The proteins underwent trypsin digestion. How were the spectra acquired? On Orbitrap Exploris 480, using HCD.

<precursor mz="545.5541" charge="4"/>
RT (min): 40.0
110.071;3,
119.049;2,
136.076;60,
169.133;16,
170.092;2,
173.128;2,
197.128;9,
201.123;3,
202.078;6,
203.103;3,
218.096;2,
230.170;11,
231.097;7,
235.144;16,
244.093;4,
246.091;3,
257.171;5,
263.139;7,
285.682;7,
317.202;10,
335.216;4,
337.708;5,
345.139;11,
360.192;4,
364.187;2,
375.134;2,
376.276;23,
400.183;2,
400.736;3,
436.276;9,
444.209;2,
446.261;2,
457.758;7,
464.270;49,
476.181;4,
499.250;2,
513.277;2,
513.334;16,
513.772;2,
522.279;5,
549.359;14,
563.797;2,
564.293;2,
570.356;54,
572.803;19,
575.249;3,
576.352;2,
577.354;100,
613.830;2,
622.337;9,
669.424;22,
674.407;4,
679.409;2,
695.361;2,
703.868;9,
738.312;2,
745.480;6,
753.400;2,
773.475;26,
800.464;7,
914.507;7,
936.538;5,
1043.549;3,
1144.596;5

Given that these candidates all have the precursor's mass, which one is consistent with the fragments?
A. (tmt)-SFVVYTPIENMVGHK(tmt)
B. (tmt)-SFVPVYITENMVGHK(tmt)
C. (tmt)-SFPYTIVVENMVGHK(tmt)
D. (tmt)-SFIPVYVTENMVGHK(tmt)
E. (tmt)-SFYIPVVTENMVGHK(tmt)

D fits best. Totals of matched b and y ions: 15 for A, 17 for B, 15 for C, 24 for D and 19 for E.

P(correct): 99%
Assignments: 376.276 is y1, 513.334 is y2, 257.171 is y2(2+), 570.356 is y3, 285.682 is y3(2+), 669.424 is y4, 335.216 is y4(2+), 800.464 is y5, 400.736 is y5(2+), 914.507 is y6, 457.758 is y6(2+), 1043.549 is y7, 522.279 is y7(2+), 1144.596 is y8, 572.803 is y8(2+), 622.337 is y9(2+), 703.868 is y10(2+), 753.400 is y11(2+), 317.202 is b1, 464.270 is b2, 577.354 is b3, 674.407 is b4, 773.475 is b5, 936.538 is b6, 513.277 is y7-18(2+), 563.797 is y8-18(2+), 564.293 is y8-17(2+), 695.361 is y10-17(2+), 446.261 is b2-18, 436.276 is a2, 549.359 is a3, 745.480 is a5, 169.133 is int. PV-28, 173.128 is int. VT-28, 197.128 is int. PV, 201.123 is int. VT, 203.103 is int. TE-28, 218.096 is int. NM-28, 231.097 is int. TE, 235.144 is int. VY-28, 244.093 is int. EN, 246.091 is int. NM, 263.139 is int. VY, 345.139 is int. TEN, 360.192 is int. PVY, 364.187 is int. YVT, 375.134 is int. ENM, 444.209 is int. VTEN, 476.181 is int. TENM, 110.071 is immonium H, 136.076 is immonium Y, 230.170 is tag ion